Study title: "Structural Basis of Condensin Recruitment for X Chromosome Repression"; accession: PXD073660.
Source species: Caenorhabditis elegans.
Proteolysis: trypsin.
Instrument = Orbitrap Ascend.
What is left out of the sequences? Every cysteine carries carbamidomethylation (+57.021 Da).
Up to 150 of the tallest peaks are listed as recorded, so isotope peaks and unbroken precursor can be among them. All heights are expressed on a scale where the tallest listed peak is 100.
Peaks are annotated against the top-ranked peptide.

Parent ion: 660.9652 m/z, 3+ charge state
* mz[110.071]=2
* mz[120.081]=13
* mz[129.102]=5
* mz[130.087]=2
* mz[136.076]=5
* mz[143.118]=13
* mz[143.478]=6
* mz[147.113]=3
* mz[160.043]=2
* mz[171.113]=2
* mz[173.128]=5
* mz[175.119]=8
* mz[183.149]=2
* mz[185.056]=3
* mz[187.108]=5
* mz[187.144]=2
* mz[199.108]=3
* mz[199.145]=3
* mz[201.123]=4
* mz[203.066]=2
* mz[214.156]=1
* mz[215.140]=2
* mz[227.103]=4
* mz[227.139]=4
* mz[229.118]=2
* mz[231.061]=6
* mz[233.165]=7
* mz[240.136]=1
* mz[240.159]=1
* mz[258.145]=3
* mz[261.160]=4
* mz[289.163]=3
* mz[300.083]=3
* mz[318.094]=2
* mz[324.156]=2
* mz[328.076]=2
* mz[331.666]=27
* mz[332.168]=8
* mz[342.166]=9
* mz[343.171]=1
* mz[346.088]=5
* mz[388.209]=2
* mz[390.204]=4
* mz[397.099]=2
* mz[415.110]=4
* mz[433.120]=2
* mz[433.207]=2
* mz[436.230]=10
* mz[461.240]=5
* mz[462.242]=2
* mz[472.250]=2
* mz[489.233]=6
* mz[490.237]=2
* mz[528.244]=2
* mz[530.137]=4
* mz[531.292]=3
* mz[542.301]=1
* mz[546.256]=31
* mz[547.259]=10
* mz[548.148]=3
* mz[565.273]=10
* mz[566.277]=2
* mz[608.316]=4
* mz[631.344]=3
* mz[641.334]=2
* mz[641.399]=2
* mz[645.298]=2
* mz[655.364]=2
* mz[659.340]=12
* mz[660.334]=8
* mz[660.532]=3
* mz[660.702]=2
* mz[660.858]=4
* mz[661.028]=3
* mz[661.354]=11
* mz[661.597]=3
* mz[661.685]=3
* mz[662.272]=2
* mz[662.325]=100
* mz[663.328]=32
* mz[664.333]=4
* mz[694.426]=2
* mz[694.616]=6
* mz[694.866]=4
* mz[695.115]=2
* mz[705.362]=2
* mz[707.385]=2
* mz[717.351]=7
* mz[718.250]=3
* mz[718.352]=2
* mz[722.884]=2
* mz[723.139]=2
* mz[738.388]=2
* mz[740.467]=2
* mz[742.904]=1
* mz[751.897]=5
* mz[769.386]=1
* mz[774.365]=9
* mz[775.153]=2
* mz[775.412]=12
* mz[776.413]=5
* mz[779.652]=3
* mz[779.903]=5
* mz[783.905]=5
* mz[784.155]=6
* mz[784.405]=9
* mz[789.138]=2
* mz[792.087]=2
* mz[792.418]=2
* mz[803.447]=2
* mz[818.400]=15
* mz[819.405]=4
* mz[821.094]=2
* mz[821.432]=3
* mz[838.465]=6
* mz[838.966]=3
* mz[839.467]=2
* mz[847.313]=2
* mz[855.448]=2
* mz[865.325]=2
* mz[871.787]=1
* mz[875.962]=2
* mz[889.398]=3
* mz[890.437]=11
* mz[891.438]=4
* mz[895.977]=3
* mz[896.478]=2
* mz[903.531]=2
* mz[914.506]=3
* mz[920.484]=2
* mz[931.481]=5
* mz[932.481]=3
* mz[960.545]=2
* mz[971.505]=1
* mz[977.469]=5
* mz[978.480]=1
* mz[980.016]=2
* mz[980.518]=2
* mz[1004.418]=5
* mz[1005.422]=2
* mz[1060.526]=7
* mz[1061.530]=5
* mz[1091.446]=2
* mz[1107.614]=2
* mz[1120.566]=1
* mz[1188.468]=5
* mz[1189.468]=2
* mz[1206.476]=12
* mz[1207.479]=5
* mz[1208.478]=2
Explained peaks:
mz,ion
175.12,y_1 +R
289.16,y_2 +N
436.23,y_3 +F
565.27,y_4 +E
331.67,y_5++ +P
775.41,y_6 +L
388.21,y_6++
890.44,y_7 +D
977.47,y_8 +S
227.14,b_2 +[+26.0157]-LS
342.17,b_3 +D
489.23,b_4 +F
546.26,b_5 +G
659.34,b_6 +L
774.37,b_7 +D
889.40,b_8 +D
1004.42,b_9 +D
1091.45,b_10 +S
1206.48,b_11 +D
547.26,y_4-H2O
645.30,y_5-NH3
324.16,b_3-H2O
528.24,b_5-H2O
641.33,b_6-H2O
1188.47,b_11-H2O
199.15,a_2
461.24,a_4
631.34,a_6
143.12,internal GL-CO
171.11,internal GL
185.06,internal SD-H2O
199.11,internal PE-CO
201.12,internal LD-CO
203.07,internal SD
227.10,internal PE
229.12,internal LD
231.06,internal DD
300.08,internal DDS-H2O
318.09,internal DDS
346.09,internal DDD
433.12,internal DDDS
433.21,internal DFGL
120.08,imm F
332.17,y_5++ M+1
343.17,b_3 M+1
462.24,a_4 M+1
490.24,b_4 M+1
566.28,y_4 M+1
776.41,y_6 M+1
891.44,y_7 M+1
978.48,y_8 M+1
1005.42,b_9 M+1
1189.47,b_11-H2O M+1
1207.48,b_11 M+1
1208.48,b_11 M+2
First choice: [+26.0157]-LSDFGLDDDSDLPEFNR (prob. 80%)
Measured neutral mass: 1979.874 Da